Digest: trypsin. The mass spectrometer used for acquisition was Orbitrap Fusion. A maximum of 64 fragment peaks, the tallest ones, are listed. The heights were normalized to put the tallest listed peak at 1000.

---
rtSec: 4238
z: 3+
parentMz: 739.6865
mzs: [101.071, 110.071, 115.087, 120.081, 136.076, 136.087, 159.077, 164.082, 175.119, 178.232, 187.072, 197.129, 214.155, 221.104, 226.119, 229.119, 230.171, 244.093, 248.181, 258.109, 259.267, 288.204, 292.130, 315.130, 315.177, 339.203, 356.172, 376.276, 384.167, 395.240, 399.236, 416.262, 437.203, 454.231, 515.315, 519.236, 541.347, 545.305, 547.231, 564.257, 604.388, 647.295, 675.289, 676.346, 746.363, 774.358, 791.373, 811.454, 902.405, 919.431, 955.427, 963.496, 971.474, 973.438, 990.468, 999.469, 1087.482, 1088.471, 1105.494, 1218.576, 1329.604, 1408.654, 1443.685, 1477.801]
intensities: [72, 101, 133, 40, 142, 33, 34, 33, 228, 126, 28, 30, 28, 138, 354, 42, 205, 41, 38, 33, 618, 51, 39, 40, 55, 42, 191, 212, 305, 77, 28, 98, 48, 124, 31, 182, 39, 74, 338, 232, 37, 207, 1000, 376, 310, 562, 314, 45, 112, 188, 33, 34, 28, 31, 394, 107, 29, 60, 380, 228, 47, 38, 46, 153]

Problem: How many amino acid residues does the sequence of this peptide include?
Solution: Its length is 18 residues.

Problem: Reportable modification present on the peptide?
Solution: No reportable modification.

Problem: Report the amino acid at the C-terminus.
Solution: R (arginine).

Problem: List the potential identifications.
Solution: YGYYQVPQLDAQDMEQLR, probability 90%

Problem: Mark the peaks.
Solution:
mz,ion
101.071,imm. Q
136.076,imm. Y
159.077,int. DA-CO
175.119,y1
187.072,int. DA
197.129,int. VP
226.119,int. PQ
229.119,int. LD
244.093,int. QD
258.109,int. EQ
288.204,y2
292.130,int. YQ
315.130,int. DAQ
339.203,int. PQL
399.236,y3-NH3
416.262,y3
454.231,int. PQLD
545.305,y4
676.346,y5
791.373,y6
902.405,y7-NH3
919.431,y7
973.438,y8-NH3
990.468,y8
1087.482,y9-H2O
1088.471,y9-NH3
1105.494,y9
1218.576,y10
1329.604,y11-NH3
1408.654,b12-H2O
1443.685,y12

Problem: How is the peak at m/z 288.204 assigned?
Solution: m/z 288.204 corresponds to y2, i.e. the last 2 residues (LR), charge 1+.

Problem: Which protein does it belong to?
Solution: Spore coat protein (yhcQ, A0AC62A2F2), residues 177 to 194.

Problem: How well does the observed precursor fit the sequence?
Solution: +7.6 ppm, based on a calculated m/z of 739.6809.